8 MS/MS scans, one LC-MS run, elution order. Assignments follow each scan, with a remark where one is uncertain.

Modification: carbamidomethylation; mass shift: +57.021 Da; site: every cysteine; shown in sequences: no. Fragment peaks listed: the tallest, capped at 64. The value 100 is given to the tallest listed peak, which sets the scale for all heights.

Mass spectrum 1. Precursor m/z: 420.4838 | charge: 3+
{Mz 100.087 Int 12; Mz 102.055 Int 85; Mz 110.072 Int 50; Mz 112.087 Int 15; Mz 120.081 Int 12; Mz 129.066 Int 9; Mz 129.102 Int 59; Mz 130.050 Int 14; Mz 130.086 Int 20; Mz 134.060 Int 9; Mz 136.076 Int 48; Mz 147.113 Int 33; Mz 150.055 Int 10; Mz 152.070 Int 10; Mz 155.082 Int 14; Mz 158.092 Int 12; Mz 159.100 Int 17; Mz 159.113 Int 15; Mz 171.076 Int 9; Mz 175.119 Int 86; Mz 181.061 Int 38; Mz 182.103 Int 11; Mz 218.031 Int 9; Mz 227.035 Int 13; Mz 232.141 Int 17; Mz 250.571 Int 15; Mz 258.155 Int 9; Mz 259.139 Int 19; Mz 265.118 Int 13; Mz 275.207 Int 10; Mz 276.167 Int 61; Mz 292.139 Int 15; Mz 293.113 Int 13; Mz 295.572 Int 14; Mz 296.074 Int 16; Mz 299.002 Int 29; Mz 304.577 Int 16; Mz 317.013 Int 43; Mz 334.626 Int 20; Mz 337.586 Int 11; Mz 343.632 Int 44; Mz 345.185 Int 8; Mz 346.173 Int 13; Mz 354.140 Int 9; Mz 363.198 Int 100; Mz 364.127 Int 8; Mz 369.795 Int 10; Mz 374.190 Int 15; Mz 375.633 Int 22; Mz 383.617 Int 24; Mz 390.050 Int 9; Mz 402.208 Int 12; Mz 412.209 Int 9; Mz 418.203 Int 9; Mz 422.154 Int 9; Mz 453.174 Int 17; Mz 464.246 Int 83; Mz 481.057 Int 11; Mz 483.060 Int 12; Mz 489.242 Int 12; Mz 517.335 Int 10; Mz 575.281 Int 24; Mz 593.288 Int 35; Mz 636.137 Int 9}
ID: not identified
Measured neutral mass: 1258.430 Da

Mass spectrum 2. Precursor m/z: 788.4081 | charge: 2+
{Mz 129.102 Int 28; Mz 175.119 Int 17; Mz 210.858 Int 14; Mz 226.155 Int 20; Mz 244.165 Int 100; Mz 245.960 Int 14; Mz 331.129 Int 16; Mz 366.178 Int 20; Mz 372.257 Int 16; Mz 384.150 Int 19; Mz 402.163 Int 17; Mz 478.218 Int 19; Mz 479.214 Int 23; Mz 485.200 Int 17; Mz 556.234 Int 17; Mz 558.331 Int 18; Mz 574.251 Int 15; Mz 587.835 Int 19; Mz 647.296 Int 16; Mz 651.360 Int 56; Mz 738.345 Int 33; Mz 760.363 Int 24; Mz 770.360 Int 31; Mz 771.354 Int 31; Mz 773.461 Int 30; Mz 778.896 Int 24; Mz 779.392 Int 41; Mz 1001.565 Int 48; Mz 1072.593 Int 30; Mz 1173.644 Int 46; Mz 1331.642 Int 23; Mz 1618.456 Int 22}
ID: no confident match
Measured neutral mass: 1574.802 Da

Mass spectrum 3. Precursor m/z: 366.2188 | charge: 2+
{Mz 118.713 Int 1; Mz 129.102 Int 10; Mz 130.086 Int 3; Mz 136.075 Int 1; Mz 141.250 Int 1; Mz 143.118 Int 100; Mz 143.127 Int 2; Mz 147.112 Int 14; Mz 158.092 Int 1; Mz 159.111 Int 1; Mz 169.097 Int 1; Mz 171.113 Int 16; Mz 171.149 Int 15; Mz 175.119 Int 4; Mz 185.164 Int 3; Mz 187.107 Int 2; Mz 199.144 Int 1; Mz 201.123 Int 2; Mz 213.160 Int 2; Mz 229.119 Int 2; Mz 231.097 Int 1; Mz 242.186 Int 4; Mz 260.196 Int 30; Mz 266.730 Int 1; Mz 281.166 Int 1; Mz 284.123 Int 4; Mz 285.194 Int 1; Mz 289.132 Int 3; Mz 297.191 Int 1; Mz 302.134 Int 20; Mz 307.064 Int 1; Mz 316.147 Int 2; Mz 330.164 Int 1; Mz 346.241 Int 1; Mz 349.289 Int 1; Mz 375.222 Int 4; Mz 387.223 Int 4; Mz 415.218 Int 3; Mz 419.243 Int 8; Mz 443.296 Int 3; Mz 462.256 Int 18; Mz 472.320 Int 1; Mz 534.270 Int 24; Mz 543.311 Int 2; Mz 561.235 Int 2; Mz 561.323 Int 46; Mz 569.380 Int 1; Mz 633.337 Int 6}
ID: GIVSDLK, probability 0.85
Elemental formula: C32H58N8O11 | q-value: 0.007 | Source protein: V-type proton ATPase subunit H (AXG93_4201s1610, A0A176WBA2) | Protein positions: 414-420 | Measured neutral mass: 730.423 Da | Stretches of unproven order: G1-I2
Ion assignments: 129.10: y1-H2O | 130.09: y1-NH3 | 143.12: a2 | 147.11: y1 | 159.11: int. VS-CO | 169.10: int. VS-H2O | 171.11: b2 | 185.16: int. IV-CO | 187.11: int. VS | 201.12: int. DL-CO | 213.16: int. IV | 229.12: int. DL | 242.19: a3 | 260.20: y2 | 281.17: y5²⁺ | 284.12: int. VSD-H2O | 302.13: int. VSD | 316.15: int. SDL | 375.22: y3 | 415.22: int. IVSD | 462.26: y4 | 543.31: y5-H2O | 561.32: y5

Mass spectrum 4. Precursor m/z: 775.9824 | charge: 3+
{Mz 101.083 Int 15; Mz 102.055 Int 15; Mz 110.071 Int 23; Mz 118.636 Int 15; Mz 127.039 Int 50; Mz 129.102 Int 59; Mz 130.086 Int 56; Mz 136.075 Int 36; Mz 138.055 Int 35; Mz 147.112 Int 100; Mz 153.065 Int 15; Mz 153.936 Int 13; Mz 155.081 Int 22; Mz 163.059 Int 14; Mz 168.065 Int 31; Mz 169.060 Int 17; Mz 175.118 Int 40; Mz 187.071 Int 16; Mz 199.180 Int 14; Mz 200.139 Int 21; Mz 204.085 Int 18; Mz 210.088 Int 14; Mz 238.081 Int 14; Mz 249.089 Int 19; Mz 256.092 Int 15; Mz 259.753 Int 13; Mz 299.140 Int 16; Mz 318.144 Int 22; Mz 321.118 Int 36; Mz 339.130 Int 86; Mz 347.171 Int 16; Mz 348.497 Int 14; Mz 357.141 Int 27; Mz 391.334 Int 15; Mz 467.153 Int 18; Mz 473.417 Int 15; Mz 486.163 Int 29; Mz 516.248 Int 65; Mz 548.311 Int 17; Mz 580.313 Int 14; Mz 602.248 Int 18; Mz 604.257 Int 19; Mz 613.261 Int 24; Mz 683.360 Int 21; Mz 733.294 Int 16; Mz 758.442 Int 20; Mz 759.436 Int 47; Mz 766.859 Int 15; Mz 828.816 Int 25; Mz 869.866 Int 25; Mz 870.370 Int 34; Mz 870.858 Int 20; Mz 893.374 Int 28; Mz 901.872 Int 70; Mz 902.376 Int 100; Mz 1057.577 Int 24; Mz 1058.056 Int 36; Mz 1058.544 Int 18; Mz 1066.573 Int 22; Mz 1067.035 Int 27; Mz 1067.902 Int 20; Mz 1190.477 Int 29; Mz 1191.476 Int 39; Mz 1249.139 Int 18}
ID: unidentified
Measured neutral mass: 2324.925 Da

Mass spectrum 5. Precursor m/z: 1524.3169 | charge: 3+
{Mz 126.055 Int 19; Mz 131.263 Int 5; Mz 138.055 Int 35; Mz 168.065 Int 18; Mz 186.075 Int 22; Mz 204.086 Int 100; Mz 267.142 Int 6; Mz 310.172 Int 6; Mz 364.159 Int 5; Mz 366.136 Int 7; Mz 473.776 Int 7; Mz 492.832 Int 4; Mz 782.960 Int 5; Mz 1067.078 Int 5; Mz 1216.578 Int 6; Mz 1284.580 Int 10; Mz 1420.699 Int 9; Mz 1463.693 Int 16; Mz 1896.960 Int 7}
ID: unassigned
Measured neutral mass: 4569.929 Da

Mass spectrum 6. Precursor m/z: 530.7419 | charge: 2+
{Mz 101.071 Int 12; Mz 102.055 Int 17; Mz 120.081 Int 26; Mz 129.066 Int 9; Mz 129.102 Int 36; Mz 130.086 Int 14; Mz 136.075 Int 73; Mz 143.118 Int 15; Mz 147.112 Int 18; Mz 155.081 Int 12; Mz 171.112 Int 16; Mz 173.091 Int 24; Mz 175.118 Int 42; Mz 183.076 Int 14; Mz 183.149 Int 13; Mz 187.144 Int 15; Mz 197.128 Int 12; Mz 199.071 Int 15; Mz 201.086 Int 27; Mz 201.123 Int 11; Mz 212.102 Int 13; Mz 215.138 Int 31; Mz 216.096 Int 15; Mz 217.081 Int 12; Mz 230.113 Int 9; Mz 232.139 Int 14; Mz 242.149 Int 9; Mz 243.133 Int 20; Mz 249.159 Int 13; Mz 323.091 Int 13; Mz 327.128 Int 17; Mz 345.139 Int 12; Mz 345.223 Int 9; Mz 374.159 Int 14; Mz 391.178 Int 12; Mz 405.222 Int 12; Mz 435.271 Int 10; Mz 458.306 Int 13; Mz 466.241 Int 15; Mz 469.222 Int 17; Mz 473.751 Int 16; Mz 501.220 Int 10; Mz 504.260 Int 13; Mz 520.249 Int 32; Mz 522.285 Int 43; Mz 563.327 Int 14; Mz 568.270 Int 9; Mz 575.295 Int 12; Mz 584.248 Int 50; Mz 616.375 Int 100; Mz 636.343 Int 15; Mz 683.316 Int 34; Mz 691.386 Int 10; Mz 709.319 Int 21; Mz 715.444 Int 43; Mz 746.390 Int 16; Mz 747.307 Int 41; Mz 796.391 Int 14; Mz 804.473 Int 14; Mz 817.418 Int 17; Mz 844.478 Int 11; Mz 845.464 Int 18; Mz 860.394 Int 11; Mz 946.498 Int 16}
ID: EALYDM[Oxidation]FR, probability 0.85
Elemental formula: C47H69N11O15S | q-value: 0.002 | Source protein: Sulfotransferase (Mp_7g02330, A0AAF6BVC9) | Protein positions: 90-97 | Measured neutral mass: 1059.469 Da | Stretches of unproven order: E1-A2, M6-F7
Ion assignments: 102.06: a1 | 120.08: imm F | 136.08: imm Y | 173.09: a2 | 175.12: y1 | 183.08: b2-H2O | 201.09: b2 | 374.16: y5²⁺ | 405.22: y3-CH4SO | 469.22: y3 | 520.25: y4-CH4SO | 584.25: y4 | 683.32: y5-CH4SO | 747.31: y5 | 796.39: y6-CH4SO | 860.39: y6

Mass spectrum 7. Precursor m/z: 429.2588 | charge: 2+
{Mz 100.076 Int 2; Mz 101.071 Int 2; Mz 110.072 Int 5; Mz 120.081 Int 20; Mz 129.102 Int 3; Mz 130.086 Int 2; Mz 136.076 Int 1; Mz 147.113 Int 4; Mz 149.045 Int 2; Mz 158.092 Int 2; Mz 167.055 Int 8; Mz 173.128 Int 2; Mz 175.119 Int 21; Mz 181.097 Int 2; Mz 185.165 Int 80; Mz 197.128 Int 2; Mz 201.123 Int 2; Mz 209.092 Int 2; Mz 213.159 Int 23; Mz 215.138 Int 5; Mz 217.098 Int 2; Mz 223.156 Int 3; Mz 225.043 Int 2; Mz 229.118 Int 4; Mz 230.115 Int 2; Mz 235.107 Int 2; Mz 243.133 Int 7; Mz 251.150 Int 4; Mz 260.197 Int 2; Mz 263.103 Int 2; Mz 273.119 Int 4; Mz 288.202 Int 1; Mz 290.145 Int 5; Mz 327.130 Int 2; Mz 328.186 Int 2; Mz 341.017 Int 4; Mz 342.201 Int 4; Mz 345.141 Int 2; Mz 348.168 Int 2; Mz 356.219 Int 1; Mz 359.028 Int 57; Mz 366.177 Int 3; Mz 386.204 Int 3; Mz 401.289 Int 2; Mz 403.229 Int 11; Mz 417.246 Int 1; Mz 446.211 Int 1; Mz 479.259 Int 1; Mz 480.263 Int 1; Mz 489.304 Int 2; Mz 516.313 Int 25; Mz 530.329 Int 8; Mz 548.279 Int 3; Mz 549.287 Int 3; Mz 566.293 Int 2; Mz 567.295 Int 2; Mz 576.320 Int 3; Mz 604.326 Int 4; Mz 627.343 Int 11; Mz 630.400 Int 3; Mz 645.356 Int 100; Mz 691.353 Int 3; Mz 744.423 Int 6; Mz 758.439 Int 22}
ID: LVEIIDR, probability 0.50; or VLELLDR, probability 0.40
Measured neutral mass: 856.503 Da
Ion assignments, assuming the first: 158.09: y1-NH3 | 175.12: y1 | 185.17: a2 | 201.12: int. VE-CO | 213.16: b2 | 215.14: int. EI-CO | 229.12: int. VE | 243.13: int. EI | 273.12: y2-NH3 | 290.15: y2 | 342.20: b3 | 356.22: int. EII | 386.20: y3-NH3 | 403.23: y3 | 516.31: y4 | 627.34: y5-H2O | 645.36: y5 | 744.42: y6

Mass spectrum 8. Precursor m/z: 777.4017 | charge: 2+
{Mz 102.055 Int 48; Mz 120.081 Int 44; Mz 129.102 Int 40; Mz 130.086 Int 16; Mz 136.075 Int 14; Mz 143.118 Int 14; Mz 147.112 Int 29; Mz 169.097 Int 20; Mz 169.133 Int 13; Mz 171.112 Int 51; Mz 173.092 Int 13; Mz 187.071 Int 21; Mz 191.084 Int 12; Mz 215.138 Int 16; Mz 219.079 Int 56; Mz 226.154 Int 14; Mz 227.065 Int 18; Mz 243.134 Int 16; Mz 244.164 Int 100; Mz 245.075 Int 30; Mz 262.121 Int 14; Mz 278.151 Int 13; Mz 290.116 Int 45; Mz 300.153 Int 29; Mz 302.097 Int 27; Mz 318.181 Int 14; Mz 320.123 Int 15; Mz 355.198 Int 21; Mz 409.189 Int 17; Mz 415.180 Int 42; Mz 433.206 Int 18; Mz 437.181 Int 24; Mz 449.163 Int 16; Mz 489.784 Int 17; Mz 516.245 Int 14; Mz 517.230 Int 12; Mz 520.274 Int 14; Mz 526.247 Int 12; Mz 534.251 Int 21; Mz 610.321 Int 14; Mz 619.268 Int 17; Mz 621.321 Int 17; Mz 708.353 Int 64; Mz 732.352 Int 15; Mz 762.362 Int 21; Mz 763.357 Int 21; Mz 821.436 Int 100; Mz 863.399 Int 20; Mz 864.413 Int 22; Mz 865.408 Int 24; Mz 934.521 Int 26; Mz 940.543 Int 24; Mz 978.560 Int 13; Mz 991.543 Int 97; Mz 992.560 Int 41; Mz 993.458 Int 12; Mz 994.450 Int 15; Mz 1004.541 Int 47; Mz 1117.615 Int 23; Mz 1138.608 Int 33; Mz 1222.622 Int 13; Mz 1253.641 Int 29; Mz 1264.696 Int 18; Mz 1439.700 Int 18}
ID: LGEDFGIISTFEPK isolated at M+1, probability 0.90
Elemental formula: C72H109N15O23 | Measured neutral mass: 1552.789 Da (M+1 peak) | Stretches of unproven order: F11-E12
Ion assignments: 102.06: imm E | 120.08: imm F | 129.10: y1-H2O | 130.09: y1-NH3 | 143.12: a2 | 147.11: y1 | 171.11: b2 | 187.07: int. GE | 226.15: y2-H2O | 227.07: int. ED-H2O | 244.16: y2 | 245.08: int. ED | 300.15: b3 | 302.10: int. GED | 318.18: int. FGI | 320.12: int. DFG | 355.20: y3-H2O | 415.18: b4 | 433.21: int. DFGI | 449.16: int. GEDF | 520.27: y4 | 619.27: b6 | 621.32: y5 | 708.35: y6 | 732.35: b7 | 821.44: y7 | 934.52: y8 | 991.54: y9 | 1138.61: y10 | 1253.64: y11 | 1439.70: y13

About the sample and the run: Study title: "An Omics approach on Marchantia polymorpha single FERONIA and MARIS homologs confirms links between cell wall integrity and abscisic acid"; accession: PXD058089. Organism(s): Marchantia polymorpha. The sample: run type: fraction series; material: thallus with rhizoids; pooled conditions: Tak-1, Tak-2, Mpfer-1, Mpmri-1; extract: strong cation exchange fractionation; fraction: SCX fraction 7. Digestion enzyme: trypsin. Setup: Q Exactive Plus, HCD.